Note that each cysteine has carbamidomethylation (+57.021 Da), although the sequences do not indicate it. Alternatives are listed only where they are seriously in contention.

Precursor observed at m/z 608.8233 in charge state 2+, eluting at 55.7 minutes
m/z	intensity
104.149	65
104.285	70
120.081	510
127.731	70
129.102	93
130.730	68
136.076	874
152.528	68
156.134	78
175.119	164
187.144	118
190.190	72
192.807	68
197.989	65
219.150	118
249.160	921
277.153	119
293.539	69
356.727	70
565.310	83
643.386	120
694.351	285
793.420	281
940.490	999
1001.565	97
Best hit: YIFVENLYR
Match probability: 0.99
Other possibilities: none
Modifications: none; Formula: C59H85N13O15; Backbone bonds with an ion: 5 of 8; Organism: Homo sapiens
Labelled peaks:
* 940.490 = y7
* 249.160 = a2
* 136.076 = Y immonium
* 120.081 = F immonium
* 694.351 = y5
* 793.420 = y6
* 175.119 = y1
* 277.153 = b2
* 565.310 = y4

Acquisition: Taxonomy: Homo sapiens. Sample details: run type: fraction series; material: kidney cortex biopsy, pooled; fraction: gel slice 18. Proteolysis was carried out with trypsin. Which instrument? Q Exactive HF.